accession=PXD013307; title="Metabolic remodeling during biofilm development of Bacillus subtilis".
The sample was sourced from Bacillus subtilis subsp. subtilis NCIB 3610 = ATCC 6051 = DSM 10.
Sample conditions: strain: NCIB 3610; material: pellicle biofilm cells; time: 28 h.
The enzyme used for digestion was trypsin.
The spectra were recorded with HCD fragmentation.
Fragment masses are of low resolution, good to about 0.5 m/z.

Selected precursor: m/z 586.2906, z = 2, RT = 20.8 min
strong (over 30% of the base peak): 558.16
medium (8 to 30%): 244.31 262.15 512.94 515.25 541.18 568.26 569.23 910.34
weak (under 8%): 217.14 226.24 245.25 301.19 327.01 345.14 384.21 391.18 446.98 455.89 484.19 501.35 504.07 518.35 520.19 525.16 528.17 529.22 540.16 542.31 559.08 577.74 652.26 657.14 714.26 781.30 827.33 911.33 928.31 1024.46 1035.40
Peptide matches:
1) FNEEHGITPK (99%)
Modified residues: none; Formula: C52H78N14O17; Monoisotopic mass: 1170.5669 Da; Error: -0.2 ppm; Intensity explained: 31%; Protein match: UvrABC system protein B (uvrB, P37954); Precursor neutral mass: 1170.567 Da
Explained peaks: 244.31: y2, 345.14: y3, 515.25: y5, 652.26: y6, 781.30: y7, 1024.46: y9, 512.94: y9++, 262.15: b2, 520.19: b4, 657.14: b5, 714.26: b6, 827.33: b7, 928.31: b8, 910.34: y8 or b8-H2O